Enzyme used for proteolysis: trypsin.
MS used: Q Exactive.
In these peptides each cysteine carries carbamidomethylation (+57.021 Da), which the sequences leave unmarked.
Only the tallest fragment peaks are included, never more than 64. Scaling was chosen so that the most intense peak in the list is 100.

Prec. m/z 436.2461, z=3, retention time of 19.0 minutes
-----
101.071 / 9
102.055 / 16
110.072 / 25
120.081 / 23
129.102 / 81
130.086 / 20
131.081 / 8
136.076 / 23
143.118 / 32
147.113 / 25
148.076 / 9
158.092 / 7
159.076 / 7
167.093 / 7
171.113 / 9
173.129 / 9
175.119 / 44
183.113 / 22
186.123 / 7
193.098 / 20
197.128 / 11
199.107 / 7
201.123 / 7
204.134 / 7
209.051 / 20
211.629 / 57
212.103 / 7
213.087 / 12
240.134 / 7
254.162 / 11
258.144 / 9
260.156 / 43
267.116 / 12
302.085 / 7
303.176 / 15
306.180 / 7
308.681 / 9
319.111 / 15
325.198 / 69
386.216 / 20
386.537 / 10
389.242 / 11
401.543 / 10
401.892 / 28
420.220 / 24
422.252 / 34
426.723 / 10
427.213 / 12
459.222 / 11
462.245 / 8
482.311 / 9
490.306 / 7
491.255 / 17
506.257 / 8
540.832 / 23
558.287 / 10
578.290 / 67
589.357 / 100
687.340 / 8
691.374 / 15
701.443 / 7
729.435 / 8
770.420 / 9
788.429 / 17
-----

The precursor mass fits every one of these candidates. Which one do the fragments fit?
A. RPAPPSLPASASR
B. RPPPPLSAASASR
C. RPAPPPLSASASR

RPAPPPLSASASR, candidate C. b and y ions matched: 9 for A, 4 for B and 13 for C.

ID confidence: secure, 99%
Marked peaks:
325.198 b3+
578.290 y6+
211.629 b4++
175.119 y1+
260.156 b5++
422.252 b4+
420.220 y4+
788.429 y8+
491.255 y5+
691.374 y7+
254.162 b2+
308.681 b6++
770.420 y8-H2O+
729.435 b7+
158.092 y1-NH3+
701.443 a7+